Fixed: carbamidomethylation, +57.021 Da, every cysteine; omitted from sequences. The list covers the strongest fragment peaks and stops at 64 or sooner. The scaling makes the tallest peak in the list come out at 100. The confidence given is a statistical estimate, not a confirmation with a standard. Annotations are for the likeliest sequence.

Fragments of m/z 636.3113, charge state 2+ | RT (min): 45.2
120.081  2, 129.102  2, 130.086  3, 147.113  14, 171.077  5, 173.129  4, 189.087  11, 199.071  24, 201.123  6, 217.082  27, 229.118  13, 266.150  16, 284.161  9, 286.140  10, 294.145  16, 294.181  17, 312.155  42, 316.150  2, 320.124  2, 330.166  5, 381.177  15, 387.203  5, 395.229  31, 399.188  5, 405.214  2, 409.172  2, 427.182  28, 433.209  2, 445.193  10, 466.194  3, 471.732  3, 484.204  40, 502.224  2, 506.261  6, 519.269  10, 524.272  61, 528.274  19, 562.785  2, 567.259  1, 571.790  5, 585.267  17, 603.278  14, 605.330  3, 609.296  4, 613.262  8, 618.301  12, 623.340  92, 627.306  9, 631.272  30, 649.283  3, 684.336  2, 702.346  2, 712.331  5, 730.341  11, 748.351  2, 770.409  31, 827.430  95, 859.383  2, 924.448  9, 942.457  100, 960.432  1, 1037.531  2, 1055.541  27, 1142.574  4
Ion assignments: 120.081 imm(F), 129.102 y1-H2O, 130.086 y1-NH3, 147.113 y1, 173.129 internal-SL-CO, 189.087 a2, 199.071 b2-H2O, 201.123 internal-SL, 217.082 b2, 229.118 internal-LD, 286.140 internal-LDG, 294.181 y2, 312.155 b3-H2O, 316.150 internal-SLD, 320.124 internal-DGF, 330.166 b3, 395.229 y3, 405.214 y7-H2O^2, 427.182 b4-H2O, 433.209 internal-LDGF, 445.193 b4, 471.732 y8^2, 484.204 b5-H2O, 506.261 y4-H2O, 519.269 y9-H2O^2, 524.272 y4, 528.274 y9^2, 562.785 y10-H2O^2, 571.790 y10^2, 605.330 y5-H2O, 623.340 y5, 627.306 p-H2O^2, 631.272 b6-H2O, 649.283 b6, 730.341 b7-H2O, 748.351 b7, 770.409 y6, 827.430 y7, 859.383 b8-H2O, 924.448 y8-H2O, 942.457 y8, 960.432 b9-H2O, 1037.531 y9-H2O, 1055.541 y9, 1142.574 y10
Likeliest peptide: ESLDGFVETFK
Chance of being right: 0.99
Modifications: none; Error: -0.1 ppm; Intensity explained: 85%; Backbone bonds with an ion: 10 of 10; Measured neutral mass: 1270.608 Da; Order not shown by the fragments: none

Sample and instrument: Sample details: run type: standard. Which fragmentation method? HCD. Material: synthetic peptides.